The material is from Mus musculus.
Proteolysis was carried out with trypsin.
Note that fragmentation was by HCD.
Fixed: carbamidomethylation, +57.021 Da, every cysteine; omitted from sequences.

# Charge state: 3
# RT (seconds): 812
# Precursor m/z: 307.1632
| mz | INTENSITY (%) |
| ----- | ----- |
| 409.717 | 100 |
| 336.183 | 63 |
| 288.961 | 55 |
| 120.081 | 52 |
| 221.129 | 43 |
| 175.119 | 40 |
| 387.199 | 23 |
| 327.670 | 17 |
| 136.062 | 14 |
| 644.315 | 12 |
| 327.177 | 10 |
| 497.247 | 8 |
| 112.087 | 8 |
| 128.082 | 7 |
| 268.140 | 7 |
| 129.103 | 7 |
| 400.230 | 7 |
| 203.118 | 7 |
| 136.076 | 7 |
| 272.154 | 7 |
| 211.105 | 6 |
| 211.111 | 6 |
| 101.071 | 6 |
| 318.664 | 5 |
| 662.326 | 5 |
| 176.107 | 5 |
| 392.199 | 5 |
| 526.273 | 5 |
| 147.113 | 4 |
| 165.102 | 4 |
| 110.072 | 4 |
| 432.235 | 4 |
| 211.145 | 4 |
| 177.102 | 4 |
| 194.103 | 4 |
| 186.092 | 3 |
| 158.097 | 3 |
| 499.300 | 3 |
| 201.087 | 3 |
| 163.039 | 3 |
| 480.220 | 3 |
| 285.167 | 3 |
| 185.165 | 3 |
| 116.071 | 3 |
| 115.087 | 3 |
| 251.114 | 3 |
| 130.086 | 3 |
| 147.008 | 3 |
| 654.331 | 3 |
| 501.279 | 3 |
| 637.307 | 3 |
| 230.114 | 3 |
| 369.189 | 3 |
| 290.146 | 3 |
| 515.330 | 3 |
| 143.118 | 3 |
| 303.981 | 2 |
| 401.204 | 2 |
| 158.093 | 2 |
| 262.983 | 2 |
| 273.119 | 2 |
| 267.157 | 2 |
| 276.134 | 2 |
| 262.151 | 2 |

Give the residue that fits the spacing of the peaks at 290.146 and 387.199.
The observed gap, 97.053, agrees with the residue mass of proline (P), 97.053.

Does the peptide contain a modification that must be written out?
Nope.

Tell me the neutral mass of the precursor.
M = (m/z − 1.00728) × 3 = 918.468 Da.

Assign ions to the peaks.
175.119 = y1 +R; 290.146 = y2 +D; 387.199 = y3 +P; 194.103 = y3++; 272.154 = y4++ +R; 336.183 = y5++ +Q; 409.717 = y6++ +F; 158.093 = y1-NH3; 273.119 = y2-NH3; 369.189 = y3-H2O; 526.273 = y4-NH3; 654.331 = y5-NH3; 327.177 = y5-H2O++; 327.670 = y5-NH3++; 401.204 = y6-NH3++; 221.129 = a2; 276.134 = int. FQ; 285.167 = int. QR; 432.235 = int. FQR; 497.247 = int. QRPD; 101.071 = immonium Q; 112.087 = immonium R-NH3; 120.081 = immonium F

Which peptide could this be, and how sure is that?
TFQRPDR 99%

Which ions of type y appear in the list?
y1, y2, y3, y4, y5 and y6.